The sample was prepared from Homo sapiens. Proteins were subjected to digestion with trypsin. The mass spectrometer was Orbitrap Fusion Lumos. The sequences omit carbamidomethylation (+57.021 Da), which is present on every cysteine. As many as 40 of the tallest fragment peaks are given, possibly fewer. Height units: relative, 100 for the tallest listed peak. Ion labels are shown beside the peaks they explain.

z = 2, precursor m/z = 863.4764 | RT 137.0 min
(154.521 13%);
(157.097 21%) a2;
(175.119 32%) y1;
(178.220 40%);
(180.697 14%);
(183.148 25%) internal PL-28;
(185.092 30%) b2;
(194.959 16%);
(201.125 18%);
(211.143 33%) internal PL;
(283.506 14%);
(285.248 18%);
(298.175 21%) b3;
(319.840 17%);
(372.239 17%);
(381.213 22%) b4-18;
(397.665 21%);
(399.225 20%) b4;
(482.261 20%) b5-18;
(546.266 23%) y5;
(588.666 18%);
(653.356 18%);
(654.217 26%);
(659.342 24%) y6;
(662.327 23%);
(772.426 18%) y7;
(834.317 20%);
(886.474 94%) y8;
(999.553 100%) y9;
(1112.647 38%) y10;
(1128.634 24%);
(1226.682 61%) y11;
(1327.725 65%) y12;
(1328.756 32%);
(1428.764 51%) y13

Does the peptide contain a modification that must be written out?
None.

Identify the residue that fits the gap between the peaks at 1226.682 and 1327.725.
The spacing comes out at 101.043. That corresponds to threonine (T), residue mass 101.048.

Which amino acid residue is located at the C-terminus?
R, arginine.

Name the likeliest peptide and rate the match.
SPLTTNLINLLAENGR
Posterior probability: 99%

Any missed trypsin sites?
The peptide contains none.

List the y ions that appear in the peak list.
y1, y5, y6, y7, y8, y9, y10, y11, y12 and y13.

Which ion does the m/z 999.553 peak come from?
The signal at m/z 999.553 is annotated y9: the last 9 residues (INLLAENGR), charge 1+.

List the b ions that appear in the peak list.
b2, b3 and b4.